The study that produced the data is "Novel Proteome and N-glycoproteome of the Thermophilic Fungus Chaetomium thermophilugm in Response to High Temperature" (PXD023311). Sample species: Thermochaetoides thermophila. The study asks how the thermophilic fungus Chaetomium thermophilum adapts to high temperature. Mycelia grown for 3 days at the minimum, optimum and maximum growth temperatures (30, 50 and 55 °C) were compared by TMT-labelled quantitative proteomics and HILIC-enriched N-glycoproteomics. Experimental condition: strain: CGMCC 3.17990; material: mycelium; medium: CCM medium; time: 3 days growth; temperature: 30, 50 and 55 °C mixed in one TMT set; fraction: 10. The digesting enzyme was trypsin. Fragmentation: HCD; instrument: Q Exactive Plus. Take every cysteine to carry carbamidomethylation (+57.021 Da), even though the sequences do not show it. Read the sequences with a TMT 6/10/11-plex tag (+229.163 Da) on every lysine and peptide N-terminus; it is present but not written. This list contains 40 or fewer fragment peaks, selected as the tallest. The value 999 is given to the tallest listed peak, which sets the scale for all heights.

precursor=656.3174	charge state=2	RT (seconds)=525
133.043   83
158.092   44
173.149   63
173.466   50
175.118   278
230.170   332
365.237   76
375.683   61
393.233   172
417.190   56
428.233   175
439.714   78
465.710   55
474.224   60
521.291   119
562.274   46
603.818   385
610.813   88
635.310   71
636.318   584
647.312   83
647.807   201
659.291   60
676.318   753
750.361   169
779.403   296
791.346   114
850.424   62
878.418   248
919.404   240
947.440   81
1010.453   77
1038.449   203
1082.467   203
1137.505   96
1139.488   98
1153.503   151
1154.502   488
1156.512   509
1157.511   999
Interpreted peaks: 175.118 = y1 +R, 562.274 = y4 +QCV, 676.318 = y5 +N, 791.346 = y6 +D, 919.404 = y7 +Q, 393.233 = b1 +Y, 521.291 = b2 +Q, 636.318 = b3 +D, 750.361 = b4 +N, 878.418 = b5 +Q, 1038.449 = b6 +C, 158.092 = y1-NH3, 417.190 = y3-NH3, 659.291 = y5-NH3, 365.237 = a1, 850.424 = a5, 1010.453 = a6, 647.312 = parent-H2O^2+, 647.807 = parent-NH3^2+, 133.043 = imm C(cam), 230.170 = intact tag
Peptide matches:
#1 YQDNQCVR (0.99)
Modified residues: only the fixed ones
Mass error: -2.9 ppm
Explained intensity: 50%
Bond coverage: 7 of 7
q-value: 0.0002
Species: Chaetomium thermophilum